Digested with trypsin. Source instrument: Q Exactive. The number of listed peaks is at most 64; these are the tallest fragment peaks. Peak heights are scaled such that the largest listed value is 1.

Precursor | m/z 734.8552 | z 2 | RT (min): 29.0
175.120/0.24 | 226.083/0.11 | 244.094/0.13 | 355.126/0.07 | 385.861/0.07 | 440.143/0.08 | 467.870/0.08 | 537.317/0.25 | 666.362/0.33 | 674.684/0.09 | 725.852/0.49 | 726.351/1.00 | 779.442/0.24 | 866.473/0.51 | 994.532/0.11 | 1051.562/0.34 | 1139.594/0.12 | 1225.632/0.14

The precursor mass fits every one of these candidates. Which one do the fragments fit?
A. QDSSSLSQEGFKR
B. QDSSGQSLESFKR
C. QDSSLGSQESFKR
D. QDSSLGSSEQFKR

Choice B, QDSSGQSLESFKR.

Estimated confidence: high
Assignments: 175.120 (y1+), 537.317 (y4+), 666.362 (y5+), 779.442 (y6+), 866.473 (y7+), 994.532 (y8+), 1051.562 (y9+), 1225.632 (y11+), 244.094 (b2+), 226.083 (b2-H2O+), 725.852 (precursor-H2O++), 726.351 (precursor-NH3++)